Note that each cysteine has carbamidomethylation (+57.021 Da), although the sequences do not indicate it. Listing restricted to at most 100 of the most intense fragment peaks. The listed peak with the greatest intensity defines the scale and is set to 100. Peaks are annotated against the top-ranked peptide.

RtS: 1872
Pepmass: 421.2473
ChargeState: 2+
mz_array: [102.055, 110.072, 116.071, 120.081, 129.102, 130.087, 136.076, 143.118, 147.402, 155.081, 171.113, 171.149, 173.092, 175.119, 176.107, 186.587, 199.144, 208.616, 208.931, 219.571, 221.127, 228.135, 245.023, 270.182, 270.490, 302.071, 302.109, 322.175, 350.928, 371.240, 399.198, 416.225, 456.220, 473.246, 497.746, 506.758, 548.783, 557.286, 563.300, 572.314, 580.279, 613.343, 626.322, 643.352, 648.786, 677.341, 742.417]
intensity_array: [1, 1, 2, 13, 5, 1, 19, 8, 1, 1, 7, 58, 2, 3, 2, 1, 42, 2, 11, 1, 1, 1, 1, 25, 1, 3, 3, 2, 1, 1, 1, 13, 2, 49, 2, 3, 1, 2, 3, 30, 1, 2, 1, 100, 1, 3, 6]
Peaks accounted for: 175.119 is y1; 643.352 is y5; 742.417 is y6; 199.144 is b2; 626.322 is y5-NH3; 171.149 is a2; 102.055 is imm(E)
Sequence: VVNEPKR
Confidence: medium, 70%

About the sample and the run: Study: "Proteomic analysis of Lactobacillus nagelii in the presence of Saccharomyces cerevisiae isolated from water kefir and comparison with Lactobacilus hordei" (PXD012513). Peptides were generated by digestion with trypsin. Spectra from Q Exactive HF, fragmentation method HCD.